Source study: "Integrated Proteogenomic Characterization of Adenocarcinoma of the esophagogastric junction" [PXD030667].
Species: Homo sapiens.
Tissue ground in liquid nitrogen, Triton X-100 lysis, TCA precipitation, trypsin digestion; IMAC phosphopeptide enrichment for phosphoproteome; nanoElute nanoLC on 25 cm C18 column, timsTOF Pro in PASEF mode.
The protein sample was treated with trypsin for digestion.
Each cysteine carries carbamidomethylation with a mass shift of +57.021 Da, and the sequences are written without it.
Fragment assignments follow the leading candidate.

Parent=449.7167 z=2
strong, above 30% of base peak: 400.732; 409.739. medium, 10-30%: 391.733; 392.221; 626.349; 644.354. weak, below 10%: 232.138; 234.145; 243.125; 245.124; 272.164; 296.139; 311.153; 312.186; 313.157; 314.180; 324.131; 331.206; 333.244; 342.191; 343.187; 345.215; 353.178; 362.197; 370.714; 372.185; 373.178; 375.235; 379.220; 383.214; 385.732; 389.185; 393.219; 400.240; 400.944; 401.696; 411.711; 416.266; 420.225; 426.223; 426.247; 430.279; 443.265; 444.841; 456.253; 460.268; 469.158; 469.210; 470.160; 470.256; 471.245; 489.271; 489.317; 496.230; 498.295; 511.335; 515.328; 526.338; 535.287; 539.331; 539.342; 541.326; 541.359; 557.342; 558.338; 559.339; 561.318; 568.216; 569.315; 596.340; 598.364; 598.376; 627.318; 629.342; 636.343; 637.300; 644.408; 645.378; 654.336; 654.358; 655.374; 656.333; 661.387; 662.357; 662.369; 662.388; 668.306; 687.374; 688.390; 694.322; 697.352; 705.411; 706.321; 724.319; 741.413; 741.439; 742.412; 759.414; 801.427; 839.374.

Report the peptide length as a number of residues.
It contains 7 residues.

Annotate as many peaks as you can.
232.138 [y2]; 331.206 [y3]; 430.279 [y4]; 469.158 [b3]; 568.216 [b4]; 724.319 [b6]; 314.180 [y3-NH3]; 644.354 [y6-H3PO4]; 470.256 [b4-H3PO4]; 569.315 [b5-H3PO4]; 626.349 [b6-H3PO4]; 400.732 [prec-H3PO4²⁺]

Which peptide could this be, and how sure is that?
{"RMT(+79.97)VVGR": 0.95}

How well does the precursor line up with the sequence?
The theoretical value, m/z 449.7201, yields a relative error of -7.5 ppm.

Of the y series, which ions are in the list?
y2, y3 and y4.